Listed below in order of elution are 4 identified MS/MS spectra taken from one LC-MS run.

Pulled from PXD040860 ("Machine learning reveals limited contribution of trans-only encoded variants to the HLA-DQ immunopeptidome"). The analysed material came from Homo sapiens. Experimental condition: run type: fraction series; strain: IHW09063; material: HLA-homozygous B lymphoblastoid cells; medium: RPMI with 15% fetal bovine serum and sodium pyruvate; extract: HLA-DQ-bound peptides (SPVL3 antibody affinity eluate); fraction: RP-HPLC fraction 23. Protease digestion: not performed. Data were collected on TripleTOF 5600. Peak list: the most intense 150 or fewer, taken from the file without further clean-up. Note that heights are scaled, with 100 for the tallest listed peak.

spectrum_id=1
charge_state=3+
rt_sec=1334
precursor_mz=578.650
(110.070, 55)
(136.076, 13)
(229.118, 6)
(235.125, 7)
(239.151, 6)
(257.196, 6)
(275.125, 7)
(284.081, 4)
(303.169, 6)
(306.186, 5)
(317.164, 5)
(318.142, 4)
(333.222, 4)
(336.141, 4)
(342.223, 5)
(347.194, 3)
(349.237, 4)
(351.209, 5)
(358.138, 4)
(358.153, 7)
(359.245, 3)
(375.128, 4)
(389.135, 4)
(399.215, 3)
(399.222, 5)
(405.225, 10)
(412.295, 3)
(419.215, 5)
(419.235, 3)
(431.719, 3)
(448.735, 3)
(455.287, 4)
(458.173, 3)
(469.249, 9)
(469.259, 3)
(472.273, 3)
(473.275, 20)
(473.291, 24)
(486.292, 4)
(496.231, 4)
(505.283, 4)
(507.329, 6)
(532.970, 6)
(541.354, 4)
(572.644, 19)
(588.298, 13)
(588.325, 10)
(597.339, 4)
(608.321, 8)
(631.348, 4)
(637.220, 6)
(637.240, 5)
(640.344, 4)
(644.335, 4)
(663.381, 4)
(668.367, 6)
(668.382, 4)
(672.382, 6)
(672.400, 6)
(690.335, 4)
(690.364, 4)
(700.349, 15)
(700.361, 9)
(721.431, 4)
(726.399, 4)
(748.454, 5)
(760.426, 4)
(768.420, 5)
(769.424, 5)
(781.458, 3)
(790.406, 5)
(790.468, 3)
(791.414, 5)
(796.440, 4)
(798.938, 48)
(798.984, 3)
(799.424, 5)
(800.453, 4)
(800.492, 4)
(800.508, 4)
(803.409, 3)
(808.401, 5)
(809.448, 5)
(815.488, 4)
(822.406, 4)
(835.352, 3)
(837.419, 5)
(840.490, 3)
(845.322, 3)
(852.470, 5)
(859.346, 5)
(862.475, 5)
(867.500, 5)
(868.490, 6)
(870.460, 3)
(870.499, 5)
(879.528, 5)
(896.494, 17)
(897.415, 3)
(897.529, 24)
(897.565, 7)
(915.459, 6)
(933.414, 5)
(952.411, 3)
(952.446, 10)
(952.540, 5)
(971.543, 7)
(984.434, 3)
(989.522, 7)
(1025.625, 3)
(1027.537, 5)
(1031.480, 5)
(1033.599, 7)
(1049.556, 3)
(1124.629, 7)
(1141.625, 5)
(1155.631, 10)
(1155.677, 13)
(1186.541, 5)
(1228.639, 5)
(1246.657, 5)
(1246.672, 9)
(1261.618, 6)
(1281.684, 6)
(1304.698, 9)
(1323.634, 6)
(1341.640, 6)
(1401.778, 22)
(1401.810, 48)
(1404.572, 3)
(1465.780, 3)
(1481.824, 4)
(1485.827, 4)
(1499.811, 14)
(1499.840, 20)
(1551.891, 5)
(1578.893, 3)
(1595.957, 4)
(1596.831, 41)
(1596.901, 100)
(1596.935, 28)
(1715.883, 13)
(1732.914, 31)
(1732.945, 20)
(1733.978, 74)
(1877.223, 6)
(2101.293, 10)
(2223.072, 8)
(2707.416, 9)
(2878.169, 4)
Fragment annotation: imm. H (110.070), y13 2+ (798.938), y13 (1596.831), y8 (897.529), y4 (473.291), precursor-H2O 3+ (572.644), y12 (1499.811), imm. Y (136.076), y5 (588.298), int(PPRYW) (700.361), b2 (235.125), b10 (1261.618), y6 2+ (351.209), b5-H2O 2+ (317.164), b6 2+ (419.215), y10 (1246.657), y10-H2O (1228.639), y3-NH3 (342.223), int(PRYWPV) (799.424), b6 (837.419), y8-H2O (879.528), y13-NH3 2+ (790.406), y7 (800.453), y12-H2O (1481.824), b10 2+ (631.348), y13-H2O (1578.893), y3 (359.245)
Peptide candidates:
* HPPRYWPVLDNALR: very strong, 99%
Modifications: none | Elemental formula: C81H120N24O19 | Explained intensity: 26% | Cleavages seen: 9 of 13 | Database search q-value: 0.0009 | Order taken from the database: P3-R4, Y5-W6, A12-R14

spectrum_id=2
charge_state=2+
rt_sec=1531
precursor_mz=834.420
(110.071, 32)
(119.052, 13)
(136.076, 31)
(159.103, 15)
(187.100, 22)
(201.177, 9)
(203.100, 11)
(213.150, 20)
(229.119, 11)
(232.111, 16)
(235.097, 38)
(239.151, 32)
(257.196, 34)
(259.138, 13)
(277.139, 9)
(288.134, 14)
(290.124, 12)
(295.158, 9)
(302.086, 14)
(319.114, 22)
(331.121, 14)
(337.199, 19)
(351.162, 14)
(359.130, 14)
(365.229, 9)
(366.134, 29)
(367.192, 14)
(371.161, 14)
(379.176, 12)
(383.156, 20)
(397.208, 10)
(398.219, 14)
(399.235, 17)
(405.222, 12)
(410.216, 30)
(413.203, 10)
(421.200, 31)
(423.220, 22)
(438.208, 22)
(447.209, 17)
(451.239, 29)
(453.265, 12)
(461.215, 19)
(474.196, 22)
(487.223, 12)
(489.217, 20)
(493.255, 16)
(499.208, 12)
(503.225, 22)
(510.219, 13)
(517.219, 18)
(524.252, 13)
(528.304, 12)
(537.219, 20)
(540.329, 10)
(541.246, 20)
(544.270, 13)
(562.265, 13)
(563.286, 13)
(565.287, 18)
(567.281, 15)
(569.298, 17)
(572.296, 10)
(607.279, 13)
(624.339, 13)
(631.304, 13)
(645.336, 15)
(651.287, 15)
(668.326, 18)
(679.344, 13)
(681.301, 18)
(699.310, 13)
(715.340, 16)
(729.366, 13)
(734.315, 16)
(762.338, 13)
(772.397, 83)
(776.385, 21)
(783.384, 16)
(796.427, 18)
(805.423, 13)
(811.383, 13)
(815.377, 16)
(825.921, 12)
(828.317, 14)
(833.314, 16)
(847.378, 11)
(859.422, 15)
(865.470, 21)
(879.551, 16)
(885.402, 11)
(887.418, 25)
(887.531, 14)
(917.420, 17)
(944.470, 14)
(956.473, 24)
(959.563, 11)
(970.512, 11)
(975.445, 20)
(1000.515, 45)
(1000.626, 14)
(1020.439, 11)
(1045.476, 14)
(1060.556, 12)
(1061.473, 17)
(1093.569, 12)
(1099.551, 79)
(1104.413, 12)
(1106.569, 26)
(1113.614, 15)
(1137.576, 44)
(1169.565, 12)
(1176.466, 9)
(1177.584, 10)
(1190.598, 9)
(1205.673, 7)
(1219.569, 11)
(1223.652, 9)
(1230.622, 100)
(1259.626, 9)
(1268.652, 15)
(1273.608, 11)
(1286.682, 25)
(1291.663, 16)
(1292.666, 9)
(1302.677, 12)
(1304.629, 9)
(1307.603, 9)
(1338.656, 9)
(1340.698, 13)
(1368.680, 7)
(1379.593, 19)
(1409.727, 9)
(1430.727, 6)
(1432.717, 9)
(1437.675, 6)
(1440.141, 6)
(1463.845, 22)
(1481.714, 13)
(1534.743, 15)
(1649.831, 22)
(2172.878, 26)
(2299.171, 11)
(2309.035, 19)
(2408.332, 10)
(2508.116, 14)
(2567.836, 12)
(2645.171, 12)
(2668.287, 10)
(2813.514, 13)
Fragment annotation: y10 (1230.622), y6 (772.397), y9 (1099.551), y8 (1000.515), imm. H (110.071), imm. Y (136.076), a4 (410.216), y7 (887.418), b2 (187.100), b4 (438.208), b6 (668.326), b6-NH3 (651.287), y12 (1481.714), y10-NH3 2+ (607.279), precursor-NH3 2+ (825.921), y4 (572.296), b11 (1259.626)
Peptide candidates:
* SVNHMVLDSIYFSR: strong, 90%
Modifications: none | Elemental formula: C74H114N20O22S | Explained intensity: 22% | Cleavages seen: 8 of 13 | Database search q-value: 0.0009 | Order taken from the database: S1-V2, N3-H4, S9-I10, F12-R14

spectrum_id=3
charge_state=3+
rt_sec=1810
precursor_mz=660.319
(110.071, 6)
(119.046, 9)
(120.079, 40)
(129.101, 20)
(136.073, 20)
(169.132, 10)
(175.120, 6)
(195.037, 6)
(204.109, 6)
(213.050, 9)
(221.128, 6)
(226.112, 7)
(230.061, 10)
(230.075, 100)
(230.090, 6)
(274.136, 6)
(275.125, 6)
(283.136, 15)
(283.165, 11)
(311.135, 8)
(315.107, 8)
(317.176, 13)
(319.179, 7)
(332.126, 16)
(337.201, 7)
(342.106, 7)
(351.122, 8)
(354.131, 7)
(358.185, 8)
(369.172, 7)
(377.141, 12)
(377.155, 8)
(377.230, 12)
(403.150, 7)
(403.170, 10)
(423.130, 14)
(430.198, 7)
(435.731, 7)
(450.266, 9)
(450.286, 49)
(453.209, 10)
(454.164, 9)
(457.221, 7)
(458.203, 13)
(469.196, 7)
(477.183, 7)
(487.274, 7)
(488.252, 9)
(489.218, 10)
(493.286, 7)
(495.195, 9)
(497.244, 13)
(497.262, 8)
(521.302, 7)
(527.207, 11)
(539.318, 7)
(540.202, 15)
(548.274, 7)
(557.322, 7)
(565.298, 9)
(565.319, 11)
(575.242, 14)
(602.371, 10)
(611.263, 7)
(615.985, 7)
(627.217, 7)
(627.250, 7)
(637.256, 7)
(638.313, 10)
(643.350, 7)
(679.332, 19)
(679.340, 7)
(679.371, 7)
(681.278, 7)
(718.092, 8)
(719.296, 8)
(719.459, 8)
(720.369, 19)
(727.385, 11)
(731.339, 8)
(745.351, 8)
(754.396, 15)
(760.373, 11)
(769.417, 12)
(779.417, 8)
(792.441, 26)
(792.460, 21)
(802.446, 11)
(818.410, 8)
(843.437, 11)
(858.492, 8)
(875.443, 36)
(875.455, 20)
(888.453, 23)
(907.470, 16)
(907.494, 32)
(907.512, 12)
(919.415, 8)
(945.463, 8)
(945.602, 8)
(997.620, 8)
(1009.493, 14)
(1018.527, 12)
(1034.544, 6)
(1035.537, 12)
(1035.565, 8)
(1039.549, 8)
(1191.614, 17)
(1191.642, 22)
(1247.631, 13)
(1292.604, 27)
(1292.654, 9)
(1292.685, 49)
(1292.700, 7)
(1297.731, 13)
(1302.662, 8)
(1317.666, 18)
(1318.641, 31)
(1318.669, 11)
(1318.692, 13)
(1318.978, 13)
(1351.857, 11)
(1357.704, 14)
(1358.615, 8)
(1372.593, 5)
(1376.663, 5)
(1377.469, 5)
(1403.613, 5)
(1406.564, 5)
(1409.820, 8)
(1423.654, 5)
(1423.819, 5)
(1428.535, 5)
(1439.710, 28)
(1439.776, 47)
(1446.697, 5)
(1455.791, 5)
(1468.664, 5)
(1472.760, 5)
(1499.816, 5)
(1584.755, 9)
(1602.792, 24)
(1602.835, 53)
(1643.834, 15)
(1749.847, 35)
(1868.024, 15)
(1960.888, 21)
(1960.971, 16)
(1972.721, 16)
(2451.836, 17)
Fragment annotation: b2 (230.075), y3 (450.286), imm. F (120.079), y14 2+ (875.443), y14 (1749.847), y12 (1439.710), y6 (792.441), y13 (1602.792), imm. Y (136.073), y12 2+ (720.369), y10 (1191.614), y7 (907.470), b4 (540.202), int(FYF) (458.203), y8 (1035.537), y8-NH3 (1018.527), b3 (377.141), y4 2+ (283.165), y4 (565.319), y11-NH3 2+ (638.313), b2-NH3 (213.050), y13-H2O (1584.755), y11 (1292.654), y5 (679.340), y4-NH3 (548.274)
Peptide candidates:
* DNFYFTGVQDINDKRF: very strong, 99%
Modifications: none | Elemental formula: C90H127N23O28 | Explained intensity: 29% | Cleavages seen: 11 of 15 | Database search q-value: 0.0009 | Order taken from the database: D1-N2, G7-V8, K14-F16

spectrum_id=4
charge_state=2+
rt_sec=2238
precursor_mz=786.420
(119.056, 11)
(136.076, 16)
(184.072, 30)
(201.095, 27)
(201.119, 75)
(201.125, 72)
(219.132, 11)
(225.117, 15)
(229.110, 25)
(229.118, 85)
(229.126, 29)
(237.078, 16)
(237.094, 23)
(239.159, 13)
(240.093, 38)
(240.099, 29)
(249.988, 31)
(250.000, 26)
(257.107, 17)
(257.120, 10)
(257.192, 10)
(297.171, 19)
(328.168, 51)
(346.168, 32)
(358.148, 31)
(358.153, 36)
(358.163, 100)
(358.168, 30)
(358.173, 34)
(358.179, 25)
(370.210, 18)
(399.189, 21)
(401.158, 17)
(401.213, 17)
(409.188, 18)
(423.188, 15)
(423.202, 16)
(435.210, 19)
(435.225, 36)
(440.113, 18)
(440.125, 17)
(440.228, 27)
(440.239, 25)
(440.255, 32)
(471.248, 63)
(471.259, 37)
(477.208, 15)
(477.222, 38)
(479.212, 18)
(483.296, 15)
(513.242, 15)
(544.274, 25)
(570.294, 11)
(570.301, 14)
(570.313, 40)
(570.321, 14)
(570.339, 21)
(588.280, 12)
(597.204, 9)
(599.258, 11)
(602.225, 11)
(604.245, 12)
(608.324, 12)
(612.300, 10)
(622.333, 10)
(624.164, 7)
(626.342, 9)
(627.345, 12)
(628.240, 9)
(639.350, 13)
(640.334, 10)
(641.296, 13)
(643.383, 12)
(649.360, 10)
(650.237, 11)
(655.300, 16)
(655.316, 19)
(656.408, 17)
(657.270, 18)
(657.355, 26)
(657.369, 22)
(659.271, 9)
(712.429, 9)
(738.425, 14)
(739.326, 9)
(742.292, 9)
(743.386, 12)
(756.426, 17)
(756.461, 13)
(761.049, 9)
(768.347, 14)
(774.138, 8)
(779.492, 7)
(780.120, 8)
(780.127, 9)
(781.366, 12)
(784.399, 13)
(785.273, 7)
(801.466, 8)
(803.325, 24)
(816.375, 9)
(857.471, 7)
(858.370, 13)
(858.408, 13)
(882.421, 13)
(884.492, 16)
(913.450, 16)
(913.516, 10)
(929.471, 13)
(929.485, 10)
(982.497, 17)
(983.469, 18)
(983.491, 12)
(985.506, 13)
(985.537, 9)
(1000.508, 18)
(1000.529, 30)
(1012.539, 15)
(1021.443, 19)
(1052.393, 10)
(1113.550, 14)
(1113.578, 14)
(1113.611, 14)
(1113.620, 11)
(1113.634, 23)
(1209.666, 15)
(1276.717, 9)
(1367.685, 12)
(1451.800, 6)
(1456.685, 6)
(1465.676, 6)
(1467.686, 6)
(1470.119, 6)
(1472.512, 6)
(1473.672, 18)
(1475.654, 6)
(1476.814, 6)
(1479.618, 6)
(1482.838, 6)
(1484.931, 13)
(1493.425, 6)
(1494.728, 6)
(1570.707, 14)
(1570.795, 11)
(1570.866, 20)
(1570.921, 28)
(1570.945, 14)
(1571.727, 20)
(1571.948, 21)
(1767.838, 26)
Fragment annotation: b3 (358.163), b2 (229.118), a2 (201.125), b4 (471.248), y3-H2O (328.168), b5 (570.313), y3 (346.168), y2-NH3 (201.095), b6 (657.355), b10-NH3 (983.469), int(IQQ) (370.210), b10 (1000.508), b10-H2O (982.497), int(LIQQ) (483.296), b12-NH3 (1209.666), b11 (1113.578), y8-NH3 (784.399), b9 (929.471), b8 (858.408), y10-NH3 (985.506), b6-H2O (639.350), y6 (643.383), b10-H2O 13C (983.491), y6-NH3 (626.342), y8 (801.466), b14 (1482.838)
Peptide candidates:
* DIELVSNSAALIQQA: very strong, 99%
Modifications: none | Elemental formula: C67H114N18O25 | Explained intensity: 26% | Cleavages seen: 12 of 14 | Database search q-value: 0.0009 | Order taken from the database: D1-I2